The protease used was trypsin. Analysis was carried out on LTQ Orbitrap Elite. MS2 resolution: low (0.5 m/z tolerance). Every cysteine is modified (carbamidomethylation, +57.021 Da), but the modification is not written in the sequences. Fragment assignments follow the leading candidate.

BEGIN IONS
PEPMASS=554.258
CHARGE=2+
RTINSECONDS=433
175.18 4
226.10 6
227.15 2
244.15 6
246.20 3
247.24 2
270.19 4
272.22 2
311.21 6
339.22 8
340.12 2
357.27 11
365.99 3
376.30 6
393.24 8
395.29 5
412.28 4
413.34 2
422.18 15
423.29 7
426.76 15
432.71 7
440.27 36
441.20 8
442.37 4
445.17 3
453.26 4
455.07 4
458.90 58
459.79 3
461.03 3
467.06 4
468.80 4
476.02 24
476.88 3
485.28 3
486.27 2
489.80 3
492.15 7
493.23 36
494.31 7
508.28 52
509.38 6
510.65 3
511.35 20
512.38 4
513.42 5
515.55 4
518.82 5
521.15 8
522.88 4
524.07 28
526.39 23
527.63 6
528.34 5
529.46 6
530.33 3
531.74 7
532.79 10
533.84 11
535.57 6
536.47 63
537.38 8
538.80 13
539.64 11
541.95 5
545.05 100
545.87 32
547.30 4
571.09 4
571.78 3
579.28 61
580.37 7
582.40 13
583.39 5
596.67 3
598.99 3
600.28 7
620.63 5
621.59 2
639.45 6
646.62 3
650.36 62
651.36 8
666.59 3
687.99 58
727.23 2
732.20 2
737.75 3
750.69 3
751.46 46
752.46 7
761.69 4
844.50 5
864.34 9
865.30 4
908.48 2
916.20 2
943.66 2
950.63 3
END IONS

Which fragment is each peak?
175.18: y1 +R | 246.20: y2 +A | 393.24: y3 +M[+15.9949] | 508.28: y4 +D | 579.28: y5 +A | 650.36: y6 +A | 751.46: y7 +T | 864.34: y8 +L | 244.15: b2 +EN | 357.27: b3 +L | 600.28: b6 +TAA | 226.10: b2-H2O | 339.22: b3-H2O | 440.27: b4-H2O | 511.35: b5-H2O | 582.40: b6-H2O | 844.50: b8-H2O | 545.05: precursor-H2O²⁺ | 509.38: y4 isotope | 580.37: y5 isotope | 651.36: y6 isotope | 752.46: y7 isotope | 865.30: y8 isotope

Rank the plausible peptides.
ENLTAADM[+15.9949]AR
Assignment confidence: 99%

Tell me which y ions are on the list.
y1, y2, y3, y4, y5, y6, y7 and y8.

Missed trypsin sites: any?
No missed cleavages.

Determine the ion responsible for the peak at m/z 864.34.
At m/z 864.34: y8, corresponding to the last 8 residues (LTAADMAR), charge 1+.

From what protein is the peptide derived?
Uncharacterized protein (Tb09.160.4750, Q38ET1), residues 40 to 49.